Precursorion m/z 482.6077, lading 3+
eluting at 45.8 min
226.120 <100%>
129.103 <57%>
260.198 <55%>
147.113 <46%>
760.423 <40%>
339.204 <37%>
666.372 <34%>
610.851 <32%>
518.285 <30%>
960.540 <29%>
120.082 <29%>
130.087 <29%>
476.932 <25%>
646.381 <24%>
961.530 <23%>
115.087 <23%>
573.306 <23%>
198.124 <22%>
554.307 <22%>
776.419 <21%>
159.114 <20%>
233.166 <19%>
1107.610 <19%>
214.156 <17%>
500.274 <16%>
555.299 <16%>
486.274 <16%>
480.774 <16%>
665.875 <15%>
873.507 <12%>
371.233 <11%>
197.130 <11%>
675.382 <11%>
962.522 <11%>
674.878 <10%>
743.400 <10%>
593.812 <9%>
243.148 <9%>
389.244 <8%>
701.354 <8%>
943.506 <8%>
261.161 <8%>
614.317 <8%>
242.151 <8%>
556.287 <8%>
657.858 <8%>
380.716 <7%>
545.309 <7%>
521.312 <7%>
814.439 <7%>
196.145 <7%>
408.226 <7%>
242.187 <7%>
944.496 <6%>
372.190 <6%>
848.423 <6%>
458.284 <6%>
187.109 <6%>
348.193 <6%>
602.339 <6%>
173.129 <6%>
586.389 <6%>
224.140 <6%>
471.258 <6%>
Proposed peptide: PQLFSLNKEELK
Est. probability: 0.99
Competing matches: n/a
Modified residues: none; Chemical formula: C66H108N16O20; Explained intensity: 81%; Source protein: Epidermal growth factor receptor kinase substrate 8-like protein 2 (EPS8L2, Q9H6S3); Residues: 656-667; Taxon: Homo sapiens; Observed mass: 1444.801 Da
What each peak is: 226.120 b2, 129.103 y1-H2O, 260.198 y2, 147.113 y1, 760.423 y6, 339.204 b3, 666.372 y11-NH3++, 610.851 y10++, 518.285 y4, 960.540 y8, 120.082 immonium F, 130.087 y1-NH3, 476.932 parent-NH3+++, 646.381 y5, 573.306 b5, 198.124 a2, 554.307 y9++, 233.166 internal LF-CO, 1107.610 y9, 214.156 internal QL-CO, 500.274 y4-H2O, 555.299 b5-H2O, 486.274 b4, 480.774 y8++, 665.875 y11-H2O++, 873.507 y7, 371.233 y3-H2O, 675.382 y11++ M+1, 674.878 y11++, 743.400 y6-NH3, 593.812 b10++, 243.148 internal NK, 389.244 y3, 943.506 y8-NH3, 261.161 internal LF, 242.151 internal QL, 380.716 y6++, 545.309 y9-H2O++, 242.187 y2-H2O, 372.190 internal NKE, 348.193 internal LFS, 602.339 y10-NH3++

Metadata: The sample was sourced from Homo sapiens. Spectra were acquired by HCD fragmentation.